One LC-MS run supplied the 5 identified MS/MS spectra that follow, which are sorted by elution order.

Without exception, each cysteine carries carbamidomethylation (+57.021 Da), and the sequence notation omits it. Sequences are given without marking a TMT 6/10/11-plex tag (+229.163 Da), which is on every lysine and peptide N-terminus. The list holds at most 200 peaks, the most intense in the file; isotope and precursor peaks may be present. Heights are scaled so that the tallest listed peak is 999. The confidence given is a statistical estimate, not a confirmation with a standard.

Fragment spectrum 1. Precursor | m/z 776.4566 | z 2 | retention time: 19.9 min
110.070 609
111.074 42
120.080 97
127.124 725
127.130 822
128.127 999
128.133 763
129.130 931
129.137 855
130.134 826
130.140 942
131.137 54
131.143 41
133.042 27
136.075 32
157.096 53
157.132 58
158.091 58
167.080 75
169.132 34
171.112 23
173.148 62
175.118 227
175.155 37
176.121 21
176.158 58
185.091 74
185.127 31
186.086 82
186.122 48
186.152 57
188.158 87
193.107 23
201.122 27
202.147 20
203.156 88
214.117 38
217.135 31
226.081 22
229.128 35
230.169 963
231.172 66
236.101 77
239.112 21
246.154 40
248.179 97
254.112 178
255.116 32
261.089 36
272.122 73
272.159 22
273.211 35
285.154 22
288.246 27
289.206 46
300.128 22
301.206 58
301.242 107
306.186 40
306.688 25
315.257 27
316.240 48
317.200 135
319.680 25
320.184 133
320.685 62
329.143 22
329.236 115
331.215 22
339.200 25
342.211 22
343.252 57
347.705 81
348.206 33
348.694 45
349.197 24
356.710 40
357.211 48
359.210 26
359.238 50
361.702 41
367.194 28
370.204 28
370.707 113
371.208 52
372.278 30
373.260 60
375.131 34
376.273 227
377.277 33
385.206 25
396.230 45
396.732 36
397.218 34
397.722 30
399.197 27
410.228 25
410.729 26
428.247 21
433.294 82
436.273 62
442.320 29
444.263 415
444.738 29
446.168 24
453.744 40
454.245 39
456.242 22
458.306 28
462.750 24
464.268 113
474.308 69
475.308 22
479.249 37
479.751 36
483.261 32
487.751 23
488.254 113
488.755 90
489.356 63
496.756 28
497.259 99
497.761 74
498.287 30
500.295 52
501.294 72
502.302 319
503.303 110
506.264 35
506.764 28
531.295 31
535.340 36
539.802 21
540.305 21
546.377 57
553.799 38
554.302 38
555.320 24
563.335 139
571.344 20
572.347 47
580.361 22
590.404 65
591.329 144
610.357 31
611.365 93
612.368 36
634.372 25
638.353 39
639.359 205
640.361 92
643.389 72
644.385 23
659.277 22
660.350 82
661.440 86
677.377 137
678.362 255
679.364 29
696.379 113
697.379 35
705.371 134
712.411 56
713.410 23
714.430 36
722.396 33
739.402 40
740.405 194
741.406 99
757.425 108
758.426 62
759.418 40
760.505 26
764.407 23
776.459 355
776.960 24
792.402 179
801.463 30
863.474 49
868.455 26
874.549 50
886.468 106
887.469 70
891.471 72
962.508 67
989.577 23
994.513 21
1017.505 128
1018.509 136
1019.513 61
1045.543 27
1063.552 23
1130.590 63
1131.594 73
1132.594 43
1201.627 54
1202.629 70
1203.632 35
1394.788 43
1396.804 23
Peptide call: SFVDNVATLK
Assignment confidence: 0.99
Next best: none close
Precursor error: -5.6 ppm; Bonds covered: 9 of 9; Observed mass: 1550.899 Da; Termini: one end was not made by the enzyme; Order not shown by the fragments: none
Peaks accounted for: 120.08 = F immonium, 127.12 = tag reporter, 127.13 = tag reporter, 128.13 = tag reporter, 128.13 = tag reporter, 129.13 = tag reporter, 129.14 = tag reporter, 130.13 = tag reporter, 130.14 = tag reporter, 131.14 = tag reporter, 131.14 = tag reporter, 230.17 = tag ion, 231.17 = tag ion 13C, 289.21 = a1, 317.20 = b1, 376.27 = y1, 377.28 = y1 13C, 436.27 = a2, 464.27 = b2, 489.36 = y2, 535.34 = a3, 563.34 = b3, 590.40 = y3, 660.35 = b4-H2O, 661.44 = y4, 678.36 = b4, 679.36 = b4 13C, 760.51 = y5, 764.41 = a5, 776.46 = precursor++, 776.96 = precursor++ 13C, 792.40 = b5, 863.47 = a6, 874.55 = y6, 891.47 = b6, 962.51 = b7, 989.58 = y7, 1045.54 = b8-H2O, 1063.55 = b8

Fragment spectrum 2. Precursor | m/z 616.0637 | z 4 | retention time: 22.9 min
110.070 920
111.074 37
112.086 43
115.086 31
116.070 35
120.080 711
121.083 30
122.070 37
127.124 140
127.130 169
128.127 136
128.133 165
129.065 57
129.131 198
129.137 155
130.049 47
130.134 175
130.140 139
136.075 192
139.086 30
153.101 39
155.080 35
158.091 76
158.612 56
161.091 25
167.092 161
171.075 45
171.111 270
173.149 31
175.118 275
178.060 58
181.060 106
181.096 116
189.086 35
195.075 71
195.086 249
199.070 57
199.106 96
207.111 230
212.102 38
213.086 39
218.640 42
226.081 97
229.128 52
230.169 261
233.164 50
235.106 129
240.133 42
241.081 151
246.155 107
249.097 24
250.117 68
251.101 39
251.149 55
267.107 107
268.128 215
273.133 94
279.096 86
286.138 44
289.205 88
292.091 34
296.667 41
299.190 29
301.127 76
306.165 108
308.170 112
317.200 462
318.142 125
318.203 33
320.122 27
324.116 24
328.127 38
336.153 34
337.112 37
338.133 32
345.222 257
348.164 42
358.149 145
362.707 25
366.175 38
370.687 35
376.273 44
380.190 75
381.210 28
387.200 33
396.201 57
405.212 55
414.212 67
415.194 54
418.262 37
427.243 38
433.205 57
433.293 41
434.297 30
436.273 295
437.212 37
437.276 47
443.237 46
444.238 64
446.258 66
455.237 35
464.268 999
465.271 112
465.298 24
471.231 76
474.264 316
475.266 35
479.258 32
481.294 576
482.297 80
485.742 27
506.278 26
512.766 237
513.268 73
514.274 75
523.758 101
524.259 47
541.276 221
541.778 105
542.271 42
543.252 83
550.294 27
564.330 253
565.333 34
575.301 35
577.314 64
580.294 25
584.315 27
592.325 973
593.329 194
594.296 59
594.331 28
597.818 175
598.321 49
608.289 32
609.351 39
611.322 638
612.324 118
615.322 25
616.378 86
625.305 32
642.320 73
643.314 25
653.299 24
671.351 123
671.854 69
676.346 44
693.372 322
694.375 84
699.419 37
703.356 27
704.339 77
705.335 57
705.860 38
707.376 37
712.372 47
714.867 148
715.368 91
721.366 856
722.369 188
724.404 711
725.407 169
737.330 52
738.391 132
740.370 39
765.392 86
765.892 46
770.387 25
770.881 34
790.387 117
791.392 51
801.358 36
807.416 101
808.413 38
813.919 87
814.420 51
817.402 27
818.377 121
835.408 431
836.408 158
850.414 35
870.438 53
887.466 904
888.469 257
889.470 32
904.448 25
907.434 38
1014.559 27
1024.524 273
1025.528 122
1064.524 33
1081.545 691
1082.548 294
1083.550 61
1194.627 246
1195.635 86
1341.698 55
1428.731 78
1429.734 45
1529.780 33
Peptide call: SFQENPTSFLGHYLHEVAR
Assignment confidence: 0.99
Next best: none close
Precursor error: -5.4 ppm; Bonds covered: 18 of 18; Observed mass: 2460.226 Da; Termini: one end was not made by the enzyme; Order not shown by the fragments: none
Peaks accounted for: 110.07 = H immonium, 111.07 = H immonium 13C, 112.09 = R-NH3 immonium, 120.08 = F immonium, 121.08 = F immonium 13C, 127.12 = tag reporter, 127.13 = tag reporter, 128.13 = tag reporter, 128.13 = tag reporter, 129.13 = tag reporter, 129.14 = tag reporter, 130.13 = tag reporter, 130.14 = tag reporter, 136.08 = Y immonium, 158.09 = y1-NH3, 161.09 = internal-TS-CO, 167.09 = internal-GH-CO, 171.08 = internal-TS-H2O, 171.11 = internal-LG, 175.12 = y1, 181.10 = internal-PT-H2O, 189.09 = internal-TS, 195.09 = internal-GH, 199.11 = internal-PT, 207.11 = internal-SF-CO, 212.10 = internal-NP, 229.13 = y2-NH3, 230.17 = tag ion, 235.11 = internal-SF, 246.16 = y2, 249.10 = internal-HE-H2O, 251.15 = internal-LH, 267.11 = internal-HE, 268.13 = internal-PTS-H2O, 273.13 = internal-HY-CO, 286.14 = internal-PTS, 289.21 = a1, 301.13 = internal-HY, 306.17 = y5++, 308.17 = internal-LGH, 317.20 = b1, 318.14 = internal-TSF-H2O, 318.20 = b1 13C, 336.15 = internal-TSF, 345.22 = y3, 348.16 = internal-HEV-H2O, 358.15 = internal-GHY, 362.71 = y6++, 366.18 = internal-HEV, 380.19 = internal-LHE, 405.21 = internal-SFLG, 414.21 = internal-HYL, 433.21 = internal-PTSF, 436.27 = a2, 437.21 = internal-HEVA, 437.28 = a2 13C, 444.24 = y7++, 446.26 = b2-H2O, 455.24 = internal-FLGH, 464.27 = b2, 465.27 = b2 13C, 471.23 = internal-LGHY, 474.26 = y4, 475.27 = y4 13C, 479.26 = internal-LHEV, 512.77 = y8++, 513.27 = y8++ 13C, 541.28 = y9++, 541.78 = y9++ 13C, 543.25 = internal-YLHE, 564.33 = a3, 565.33 = a3 13C, 575.30 = b3-NH3, 592.33 = b3, 593.33 = b3 13C, 594.30 = y5-NH3, 594.33 = b3 13C2, 597.82 = y10++, 598.32 = y10++ 13C, 611.32 = y5, 612.32 = y5 13C, 671.35 = y11++, 671.85 = y11++ 13C, 693.37 = a4, 694.38 = a4 13C, 703.36 = b4-H2O, 704.34 = b4-NH3, 705.86 = y12-H2O++, 707.38 = y6-NH3, 714.87 = y12++, 715.37 = y12++ 13C, 721.37 = b4, 722.37 = b4 13C, 724.40 = y6, 725.41 = y6 13C, 765.39 = y13++, 765.89 = y13++ 13C, 807.42 = a5, 808.41 = a5 13C, 813.92 = y14++, 814.42 = y14++ 13C, 817.40 = b5-H2O, 818.38 = b5-NH3, 835.41 = b5, 836.41 = b5 13C, 870.44 = y7-NH3, 887.47 = y7, 888.47 = y7 13C, 889.47 = y7 13C2, 1024.52 = y8, 1025.53 = y8 13C, 1064.52 = y9-NH3, 1081.55 = y9, 1082.55 = y9 13C, 1083.55 = y9 13C2, 1194.63 = y10, 1195.64 = y10 13C, 1341.70 = y11, 1428.73 = y12, 1429.73 = y12 13C, 1529.78 = y13

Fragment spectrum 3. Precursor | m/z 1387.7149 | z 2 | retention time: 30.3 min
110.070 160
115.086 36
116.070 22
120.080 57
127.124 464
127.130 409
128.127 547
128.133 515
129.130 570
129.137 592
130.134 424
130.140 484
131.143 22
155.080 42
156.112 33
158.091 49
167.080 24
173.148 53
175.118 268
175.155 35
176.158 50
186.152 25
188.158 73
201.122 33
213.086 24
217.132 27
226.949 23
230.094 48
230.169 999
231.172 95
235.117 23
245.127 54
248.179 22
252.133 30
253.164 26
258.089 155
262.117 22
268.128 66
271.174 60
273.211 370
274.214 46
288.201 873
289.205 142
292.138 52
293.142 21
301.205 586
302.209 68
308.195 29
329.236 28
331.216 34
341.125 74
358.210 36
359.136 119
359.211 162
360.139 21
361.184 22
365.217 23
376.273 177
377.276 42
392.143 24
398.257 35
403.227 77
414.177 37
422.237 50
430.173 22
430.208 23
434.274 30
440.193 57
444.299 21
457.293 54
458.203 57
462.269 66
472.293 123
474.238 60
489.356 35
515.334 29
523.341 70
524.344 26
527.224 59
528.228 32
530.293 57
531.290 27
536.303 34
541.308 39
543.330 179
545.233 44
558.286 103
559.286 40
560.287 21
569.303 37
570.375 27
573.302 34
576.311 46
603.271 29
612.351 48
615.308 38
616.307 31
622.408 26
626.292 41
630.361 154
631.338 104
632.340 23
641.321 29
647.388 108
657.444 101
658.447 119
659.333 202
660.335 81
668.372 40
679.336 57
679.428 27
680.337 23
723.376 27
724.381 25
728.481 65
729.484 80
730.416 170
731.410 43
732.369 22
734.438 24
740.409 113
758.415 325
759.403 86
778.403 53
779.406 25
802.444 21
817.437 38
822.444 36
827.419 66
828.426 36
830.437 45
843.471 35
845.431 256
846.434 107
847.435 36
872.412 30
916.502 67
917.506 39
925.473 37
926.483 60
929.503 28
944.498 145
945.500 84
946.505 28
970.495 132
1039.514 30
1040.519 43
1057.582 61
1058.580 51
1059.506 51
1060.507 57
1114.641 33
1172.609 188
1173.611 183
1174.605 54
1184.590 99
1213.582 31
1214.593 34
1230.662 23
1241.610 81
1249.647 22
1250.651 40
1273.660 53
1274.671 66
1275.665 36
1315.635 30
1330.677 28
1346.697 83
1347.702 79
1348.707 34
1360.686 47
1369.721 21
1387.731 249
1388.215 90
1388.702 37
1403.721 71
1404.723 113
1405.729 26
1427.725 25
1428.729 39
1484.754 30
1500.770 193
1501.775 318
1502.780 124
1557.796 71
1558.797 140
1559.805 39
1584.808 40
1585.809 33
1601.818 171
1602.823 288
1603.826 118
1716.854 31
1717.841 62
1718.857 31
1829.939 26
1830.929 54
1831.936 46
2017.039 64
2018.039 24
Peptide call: APCTVSVLDTPGPPINFVFEDIR with an M+1 precursor
Assignment confidence: 0.99
Next best: none close
Bonds covered: 19 of 22; Observed mass: 2773.415 Da (M+1 peak); Order not shown by the fragments: V5-S6, P14-I15, F19-E20
Peaks accounted for: 120.08 = F immonium, 127.12 = tag reporter, 127.13 = tag reporter, 128.13 = tag reporter, 128.13 = tag reporter, 129.13 = tag reporter, 129.14 = tag reporter, 130.13 = tag reporter, 130.14 = tag reporter, 131.14 = tag reporter, 155.08 = internal-PG, 158.09 = y1-NH3, 175.12 = y1, 201.12 = internal-TV, 230.09 = internal-PC-CO, 230.17 = tag ion, 231.17 = tag ion 13C, 252.13 = internal-PGP, 258.09 = internal-PC, 262.12 = internal-NF, 271.17 = y2-NH3, 273.21 = a1, 274.21 = a1 13C, 288.20 = y2, 289.21 = y2 13C, 301.21 = b1, 302.21 = b1 13C, 308.20 = internal-PPI, 341.13 = internal-PCT-H2O, 359.14 = internal-PCT, 360.14 = internal-PCT 13C, 361.18 = internal-NFV, 365.22 = internal-GPPI, 392.14 = internal-FED, 398.26 = b2, 403.23 = y3, 422.24 = internal-PPIN, 458.20 = internal-PCTV, 462.27 = internal-PGPPI, 530.29 = a3, 545.23 = internal-PCTVS, 558.29 = b3, 559.29 = b3 13C, 560.29 = b3 13C2, 569.30 = internal-PPINF, 576.31 = internal-PGPPIN, 631.34 = a4, 632.34 = a4 13C, 641.32 = b4-H2O, 659.33 = b4, 660.34 = b4 13C, 668.37 = internal-PPINFV, 679.34 = y5, 680.34 = y5 13C, 778.40 = y6, 779.41 = y6 13C, 817.44 = a6, 827.42 = b6-H2O, 828.43 = b6-H2O 13C, 845.43 = b6, 846.43 = b6 13C, 847.44 = b6 13C2, 916.50 = a7, 917.51 = a7 13C, 925.47 = y7, 926.48 = b7-H2O, 944.50 = b7, 945.50 = b7 13C, 946.51 = b7 13C2, 1039.51 = y8, 1040.52 = y8 13C, 1057.58 = b8, 1058.58 = b8 13C, 1172.61 = b9, 1173.61 = b9 13C, 1174.61 = b9 13C2, 1249.65 = y10, 1250.65 = y10 13C, 1273.66 = b10, 1274.67 = b10 13C, 1275.67 = b10 13C2, 1346.70 = y11, 1347.70 = y11 13C, 1348.71 = y11 13C2, 1403.72 = y12, 1404.72 = y12 13C, 1405.73 = y12 13C2, 1427.73 = b12, 1428.73 = b12 13C, 1500.77 = y13, 1501.78 = y13 13C, 1502.78 = y13 13C2, 1601.82 = y14, 1602.82 = y14 13C, 1603.83 = y14 13C2, 1716.85 = y15, 1829.94 = y16, 1830.93 = y16 13C, 1831.94 = y16 13C2

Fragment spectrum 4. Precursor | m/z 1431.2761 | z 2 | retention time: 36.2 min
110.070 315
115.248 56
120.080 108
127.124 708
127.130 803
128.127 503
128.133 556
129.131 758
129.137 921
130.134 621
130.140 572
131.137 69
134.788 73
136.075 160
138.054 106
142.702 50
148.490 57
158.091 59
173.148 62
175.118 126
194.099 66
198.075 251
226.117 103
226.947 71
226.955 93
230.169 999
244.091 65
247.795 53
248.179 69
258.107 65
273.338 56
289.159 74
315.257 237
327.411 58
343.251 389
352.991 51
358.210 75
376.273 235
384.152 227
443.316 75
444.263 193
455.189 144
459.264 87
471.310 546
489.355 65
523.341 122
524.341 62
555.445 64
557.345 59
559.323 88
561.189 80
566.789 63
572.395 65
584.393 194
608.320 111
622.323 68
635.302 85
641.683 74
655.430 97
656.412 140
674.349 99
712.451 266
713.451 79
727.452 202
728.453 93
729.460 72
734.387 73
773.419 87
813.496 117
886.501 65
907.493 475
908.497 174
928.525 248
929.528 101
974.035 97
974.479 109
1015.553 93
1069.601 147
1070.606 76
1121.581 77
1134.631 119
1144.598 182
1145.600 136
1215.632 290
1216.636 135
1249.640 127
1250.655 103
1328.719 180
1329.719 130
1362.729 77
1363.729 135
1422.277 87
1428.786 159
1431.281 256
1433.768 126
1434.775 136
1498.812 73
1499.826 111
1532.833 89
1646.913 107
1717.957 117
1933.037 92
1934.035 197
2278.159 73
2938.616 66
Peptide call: LQLQTDSEALVALGAVDTALYAVGGR with an M+1 precursor
Assignment confidence: 0.99
Next best: none close
Bonds covered: 19 of 25; Observed mass: 2860.538 Da (M+1 peak); Order not shown by the fragments: G14-A15, V16-D17, T18-L20, A22-V23
Peaks accounted for: 127.12 = tag reporter, 127.13 = tag reporter, 128.13 = tag reporter, 128.13 = tag reporter, 129.13 = tag reporter, 129.14 = tag reporter, 130.13 = tag reporter, 130.14 = tag reporter, 131.14 = tag reporter, 136.08 = Y immonium, 158.09 = y1-NH3, 175.12 = y1, 230.17 = tag ion, 289.16 = y3, 315.26 = a1, 343.25 = b1, 443.32 = a2, 459.26 = y5, 471.31 = b2, 584.39 = b3, 622.32 = y6, 712.45 = b4, 713.45 = b4 13C, 813.50 = b5, 907.49 = y9, 908.50 = y9 13C, 928.53 = b6, 929.53 = b6 13C, 1015.55 = b7, 1121.58 = y11, 1144.60 = b8, 1145.60 = b8 13C, 1215.63 = b9, 1216.64 = b9 13C, 1249.64 = y13, 1328.72 = b10, 1329.72 = b10 13C, 1362.73 = y14, 1363.73 = y14 13C, 1433.77 = y15, 1434.78 = y15 13C, 1498.81 = b12, 1499.83 = b12 13C, 1532.83 = y16, 1933.04 = y20, 1934.04 = y20 13C

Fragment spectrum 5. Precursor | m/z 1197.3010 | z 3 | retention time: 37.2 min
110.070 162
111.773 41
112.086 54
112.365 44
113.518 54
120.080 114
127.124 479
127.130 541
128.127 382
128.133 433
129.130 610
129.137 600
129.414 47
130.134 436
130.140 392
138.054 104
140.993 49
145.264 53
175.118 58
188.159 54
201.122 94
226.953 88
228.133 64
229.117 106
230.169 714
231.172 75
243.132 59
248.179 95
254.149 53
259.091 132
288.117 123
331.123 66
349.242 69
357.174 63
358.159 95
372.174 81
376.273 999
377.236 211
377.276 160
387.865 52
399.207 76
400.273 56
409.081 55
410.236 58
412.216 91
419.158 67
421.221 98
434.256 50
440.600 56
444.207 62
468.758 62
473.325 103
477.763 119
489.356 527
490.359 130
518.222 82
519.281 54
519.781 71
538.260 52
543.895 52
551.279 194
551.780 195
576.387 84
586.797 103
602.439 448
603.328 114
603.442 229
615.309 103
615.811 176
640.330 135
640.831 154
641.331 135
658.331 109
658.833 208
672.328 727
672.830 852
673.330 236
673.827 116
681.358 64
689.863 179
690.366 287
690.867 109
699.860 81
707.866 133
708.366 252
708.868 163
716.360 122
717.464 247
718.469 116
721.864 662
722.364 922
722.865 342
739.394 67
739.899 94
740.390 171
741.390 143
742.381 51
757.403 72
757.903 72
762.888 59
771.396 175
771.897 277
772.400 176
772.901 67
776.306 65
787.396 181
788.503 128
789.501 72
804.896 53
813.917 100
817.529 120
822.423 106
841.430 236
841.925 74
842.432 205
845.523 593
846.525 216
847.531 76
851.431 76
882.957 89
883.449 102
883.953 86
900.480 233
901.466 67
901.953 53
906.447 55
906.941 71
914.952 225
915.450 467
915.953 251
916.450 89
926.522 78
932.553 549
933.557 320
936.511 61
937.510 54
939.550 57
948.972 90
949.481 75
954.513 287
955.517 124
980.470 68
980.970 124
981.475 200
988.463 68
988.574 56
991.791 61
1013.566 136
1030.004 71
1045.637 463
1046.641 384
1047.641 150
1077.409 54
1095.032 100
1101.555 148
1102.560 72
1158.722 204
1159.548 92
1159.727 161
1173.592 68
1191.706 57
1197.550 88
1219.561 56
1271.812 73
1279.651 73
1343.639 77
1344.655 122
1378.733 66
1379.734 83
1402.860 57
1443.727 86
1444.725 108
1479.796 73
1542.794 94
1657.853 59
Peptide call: FPEHTIM(ox)AGNVVTGEMVEELILSGADIIK with an M+2 precursor
Assignment confidence: 0.99
Next best: none close
Bonds covered: 24 of 28; Observed mass: 3588.881 Da (M+2 peak); Order not shown by the fragments: P2-E3, T13-E15
Peaks accounted for: 110.07 = H immonium, 120.08 = F immonium, 127.12 = tag reporter, 127.13 = tag reporter, 128.13 = tag reporter, 128.13 = tag reporter, 129.13 = tag reporter, 129.14 = tag reporter, 130.13 = tag reporter, 130.14 = tag reporter, 201.12 = internal-VT, 229.12 = internal-VE, 230.17 = tag ion, 231.17 = tag ion 13C, 243.13 = internal-EL, 259.09 = internal-EE, 288.12 = internal-TGE, 331.12 = internal-SGAD, 349.24 = a1, 357.17 = internal-GADI, 358.16 = internal-VEE, 372.17 = internal-EEL, 376.27 = y1, 377.24 = b1, 377.28 = y1 13C, 412.22 = b5-H2O++, 419.16 = internal-TGEM, 421.22 = b5++, 468.76 = b6-H2O++, 477.76 = b6++, 489.36 = y2, 490.36 = y2 13C, 551.28 = b7++, 551.78 = b7++ 13C, 586.80 = b8++, 602.44 = y3, 603.33 = b3, 603.44 = y3 13C, 615.31 = b9++, 615.81 = b9++ 13C, 672.33 = b10++, 672.83 = b10++ 13C, 673.33 = b10++ 13C2, 673.83 = b10++ 13C3, 717.46 = y4, 718.47 = y4 13C, 721.86 = b11++, 722.36 = b11++ 13C, 722.87 = b11++ 13C2, 740.39 = b4, 741.39 = b4 13C, 762.89 = b12-NH3++, 771.40 = b12++, 771.90 = b12++ 13C, 772.40 = b12++ 13C2, 772.90 = b12++ 13C3, 788.50 = y5, 789.50 = y5 13C, 841.43 = b5, 842.43 = b5 13C, 845.52 = y6, 846.53 = y6 13C, 847.53 = y6 13C2, 906.45 = b15-NH3++, 906.94 = b15-NH3++ 13C, 914.95 = b15++, 915.45 = b15++ 13C, 915.95 = b15++ 13C2, 916.45 = b15++ 13C3, 926.52 = a6, 932.55 = y7, 933.56 = y7 13C, 936.51 = b6-H2O, 937.51 = b6-H2O 13C, 954.51 = b6, 955.52 = b6 13C, 980.47 = b16++, 980.97 = b16++ 13C, 981.48 = b16++ 13C2, 1030.00 = b17++, 1045.64 = y8, 1046.64 = y8 13C, 1047.64 = y8 13C2, 1101.56 = b7, 1102.56 = b7 13C, 1158.72 = y9, 1159.73 = y9 13C, 1271.81 = y10, 1279.65 = b10-CH4SO, 1343.64 = b10

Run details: Proteins were digested with trypsin. Fragmentation type: HCD.